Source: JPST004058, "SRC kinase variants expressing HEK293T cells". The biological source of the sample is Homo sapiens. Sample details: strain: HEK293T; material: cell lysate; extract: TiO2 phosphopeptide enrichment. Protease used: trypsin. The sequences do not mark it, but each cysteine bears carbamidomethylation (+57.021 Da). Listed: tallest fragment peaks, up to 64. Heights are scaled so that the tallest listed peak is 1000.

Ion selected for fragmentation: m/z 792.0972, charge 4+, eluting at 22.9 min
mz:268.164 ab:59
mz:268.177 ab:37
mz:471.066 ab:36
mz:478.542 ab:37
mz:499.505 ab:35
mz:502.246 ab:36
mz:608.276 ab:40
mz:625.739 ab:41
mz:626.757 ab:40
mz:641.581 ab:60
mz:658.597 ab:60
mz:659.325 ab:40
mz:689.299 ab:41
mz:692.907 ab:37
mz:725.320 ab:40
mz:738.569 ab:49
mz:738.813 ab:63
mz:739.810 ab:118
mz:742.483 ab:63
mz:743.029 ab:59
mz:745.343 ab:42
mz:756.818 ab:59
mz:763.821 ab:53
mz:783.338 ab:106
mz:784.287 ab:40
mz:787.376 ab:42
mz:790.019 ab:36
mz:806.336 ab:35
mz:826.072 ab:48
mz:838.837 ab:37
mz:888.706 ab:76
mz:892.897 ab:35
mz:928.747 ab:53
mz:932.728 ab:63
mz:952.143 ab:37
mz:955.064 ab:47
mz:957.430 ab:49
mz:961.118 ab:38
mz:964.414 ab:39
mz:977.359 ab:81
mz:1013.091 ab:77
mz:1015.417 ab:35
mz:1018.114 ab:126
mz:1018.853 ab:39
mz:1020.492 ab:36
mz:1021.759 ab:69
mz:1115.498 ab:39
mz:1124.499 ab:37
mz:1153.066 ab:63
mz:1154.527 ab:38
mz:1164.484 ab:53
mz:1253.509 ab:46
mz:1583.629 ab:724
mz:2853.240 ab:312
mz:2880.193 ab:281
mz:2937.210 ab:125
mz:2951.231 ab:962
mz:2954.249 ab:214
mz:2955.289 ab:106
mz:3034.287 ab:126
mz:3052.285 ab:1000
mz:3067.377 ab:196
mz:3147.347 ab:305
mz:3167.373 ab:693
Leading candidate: LTASEQAHPQEPAESAHEPRLS[Phospho]AEY[Phospho]EK
Confidence in the match: 90%
Alternatives: -
Formula: C128H199N37O53P2; Mass error: +3.4 ppm; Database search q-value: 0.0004; Source protein: A-kinase anchor protein 12 (AKAP12, Q02952); Location: 350-376; Order not fixed by the main ion series: S4-E5, Q6-H8, P9-E11, P12-E14, S15-H17, P19-K27
Fragment ions:
mz:268.164 ab:59 b3-H2O
mz:268.177 ab:37 ?
mz:471.066 ab:36 ?
mz:478.542 ab:37 ?
mz:499.505 ab:35 ?
mz:502.246 ab:36 b5
mz:608.276 ab:40 ?
mz:625.739 ab:41 ?
mz:626.757 ab:40 y9²⁺
mz:641.581 ab:60 ?
mz:658.597 ab:60 y16³⁺
mz:659.325 ab:40 ?
mz:689.299 ab:41 ?
mz:692.907 ab:37 ?
mz:725.320 ab:40 ?
mz:738.569 ab:49 ?
mz:738.813 ab:63 ?
mz:739.810 ab:118 ?
mz:742.483 ab:63 ?
mz:743.029 ab:59 ?
mz:745.343 ab:42 b14²⁺
mz:756.818 ab:59 ?
mz:763.821 ab:53 y26⁴⁺
mz:783.338 ab:106 ?
mz:784.287 ab:40 ?
mz:787.376 ab:42 ?
mz:790.019 ab:36 ?
mz:806.336 ab:35 ?
mz:826.072 ab:48 ?
mz:838.837 ab:37 y13²⁺
mz:888.706 ab:76 y22³⁺
mz:892.897 ab:35 b17²⁺
mz:928.747 ab:53 ?
mz:932.728 ab:63 ?
mz:952.143 ab:37 ?
mz:955.064 ab:47 ?
mz:957.430 ab:49 b18²⁺
mz:961.118 ab:38 ?
mz:964.414 ab:39 ?
mz:977.359 ab:81 ?
mz:1013.091 ab:77 ?
mz:1015.417 ab:35 ?
mz:1018.114 ab:126 y26³⁺
mz:1018.853 ab:39 ?
mz:1020.492 ab:36 ?
mz:1021.759 ab:69 ?
mz:1115.498 ab:39 y19-H3PO4²⁺
mz:1124.499 ab:37 ?
mz:1153.066 ab:63 ?
mz:1154.527 ab:38 y9-H3PO4
mz:1164.484 ab:53 y19²⁺
mz:1253.509 ab:46 ?
mz:1583.629 ab:724 ?
mz:2853.240 ab:312 y25-H3PO4
mz:2880.193 ab:281 y24
mz:2937.210 ab:125 ?
mz:2951.231 ab:962 y25
mz:2954.249 ab:214 y26-H3PO4
mz:2955.289 ab:106 ?
mz:3034.287 ab:126 y26-H2O
mz:3052.285 ab:1000 y26
mz:3067.377 ab:196 ?
mz:3147.347 ab:305 ?
mz:3167.373 ab:693 ?